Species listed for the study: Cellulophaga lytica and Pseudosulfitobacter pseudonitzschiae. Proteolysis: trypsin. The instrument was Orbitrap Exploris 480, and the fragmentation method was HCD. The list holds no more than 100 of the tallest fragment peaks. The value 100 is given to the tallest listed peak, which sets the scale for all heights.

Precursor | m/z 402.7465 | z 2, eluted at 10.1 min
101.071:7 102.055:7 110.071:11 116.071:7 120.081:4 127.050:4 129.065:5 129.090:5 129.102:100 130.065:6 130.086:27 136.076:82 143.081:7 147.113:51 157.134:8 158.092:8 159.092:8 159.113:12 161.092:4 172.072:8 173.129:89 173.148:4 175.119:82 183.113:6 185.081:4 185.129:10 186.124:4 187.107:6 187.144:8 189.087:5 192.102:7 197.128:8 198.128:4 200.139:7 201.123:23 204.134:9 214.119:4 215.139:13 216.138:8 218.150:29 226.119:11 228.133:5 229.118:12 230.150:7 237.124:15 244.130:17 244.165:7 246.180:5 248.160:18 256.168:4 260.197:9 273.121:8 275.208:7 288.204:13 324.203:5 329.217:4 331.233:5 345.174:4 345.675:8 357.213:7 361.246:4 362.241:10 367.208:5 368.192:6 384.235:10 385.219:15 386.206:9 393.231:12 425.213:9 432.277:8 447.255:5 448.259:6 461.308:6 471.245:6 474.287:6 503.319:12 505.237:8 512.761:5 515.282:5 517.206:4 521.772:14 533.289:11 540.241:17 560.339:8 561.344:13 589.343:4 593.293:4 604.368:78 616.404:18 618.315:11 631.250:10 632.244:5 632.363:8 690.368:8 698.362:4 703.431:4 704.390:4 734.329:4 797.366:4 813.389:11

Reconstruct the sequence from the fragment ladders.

Precursor at m/z 402.7465 and 2+, hence neutral mass 803.478 Da.

y ions read from the C-terminal end; the starting point is water plus a proton (19.018):
y1 147.113: +128.095 = K
y2 248.160: +101.047 = T
y3 361.246: +113.086 = L/I
y4 432.277: +71.031 = A
y5 503.319: +71.042 = A
y6 604.368: +101.049 = T
y7 703.431: +99.063 = V
Gap from the last y ion to MH+: 101.05 = T

The peptide in the match is TVTAAITK, at 803.475 Da by calculation. These steps cannot tell L from I.

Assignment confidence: confident, 99%
Annotated peaks:
y1-H2O	129.10
a2	173.13
y6	604.37
y1	147.11
y1-NH3	130.09
b2	201.12
y2	248.16
internal-TAA	244.13
y5	503.32
internal-TAA-H2O	226.12
y4	432.28
y2-H2O	230.15
internal-TAAI	357.21
b2-H2O	183.11
internal-AAI	256.17
y3	361.25
y7	703.43
Likely also present: DTHYNLVSKK, 3+, precursor 402.22. Ions: y2 275.21, y3 362.24, y4 461.31, b4 517.21, b5 631.25